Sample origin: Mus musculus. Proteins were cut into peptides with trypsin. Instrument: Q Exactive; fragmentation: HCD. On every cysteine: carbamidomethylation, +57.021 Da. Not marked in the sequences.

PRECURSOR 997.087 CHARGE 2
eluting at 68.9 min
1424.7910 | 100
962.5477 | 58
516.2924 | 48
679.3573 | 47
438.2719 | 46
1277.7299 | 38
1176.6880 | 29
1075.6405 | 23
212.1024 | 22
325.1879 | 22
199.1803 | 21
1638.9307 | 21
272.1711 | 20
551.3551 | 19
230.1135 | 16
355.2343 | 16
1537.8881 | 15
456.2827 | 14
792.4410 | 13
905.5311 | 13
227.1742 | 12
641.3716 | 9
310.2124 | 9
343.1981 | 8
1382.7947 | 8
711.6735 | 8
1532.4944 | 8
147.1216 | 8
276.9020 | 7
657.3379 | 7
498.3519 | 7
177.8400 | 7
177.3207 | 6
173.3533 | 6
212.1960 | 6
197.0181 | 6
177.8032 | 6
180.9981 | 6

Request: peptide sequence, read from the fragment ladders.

Taking the precursor at m/z 997.087 with its charge of 2+, we get a neutral mass of 1992.159 Da.

Start at 19.018 (water plus a proton) and follow the y series from the C-terminus:
y2 272.1711: +253.1533 = a gap (could be P + R, in either order)
y4 516.2924: +244.1213 = a gap (could be F + P, or L/I + M, in either order)
y5 679.3573: +163.0649 = Y
y6 792.4410: +113.0837 = L/I
y7 905.5311: +113.0901 = L/I
y8 962.5477: +57.0166 = G
y9 1075.6405: +113.0928 = L/I
y10 1176.6880: +101.0475 = T
y11 1277.7299: +101.0419 = T
y12 1424.7910: +147.0611 = F
y13 1537.8881: +113.0971 = L/I
y14 1638.9307: +101.0426 = T
End of the y ladder to MH+: 354.24 = residues not identified by this step

Starting from a proton (1.007), the b series reads from the N-terminus:
b2 227.1742: +226.1669 = perhaps L/I + L/I
b3 355.2343: +128.0601 = Q
b4 456.2827: +101.0484 = T

Sequence with mass gaps: [226.1669]QTLFTTLGLLY[244.1213][253.1533]. I and L are not distinguished.

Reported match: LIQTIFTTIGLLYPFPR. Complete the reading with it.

Gap 226.1669 -> LI (226.168)
Gap 244.1213 -> PF (244.121)
Gap 253.1533 -> PR (253.154)
The peptide's calculated mass is 1992.145 Da.

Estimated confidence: 0.99
Peak annotations: a2 = 199.1803 | QT-H2O internal = 212.1024 | b2 = 227.1742 | QT internal = 230.1135 | y2 = 272.1711 | IQT-H2O internal = 325.1879 | IQT internal = 343.1981 | b3 = 355.2343 | b4-H2O = 438.2719 | b4 = 456.2827 | y4 = 516.2924 | b5-H2O = 551.3551 | y5 = 679.3573 | y6 = 792.4410 | y7 = 905.5311 | y8 = 962.5477 | y9 = 1075.6405 | y10 = 1176.6880 | y11 = 1277.7299 | y12 = 1424.7910 | y13 = 1537.8881 | y14 = 1638.9307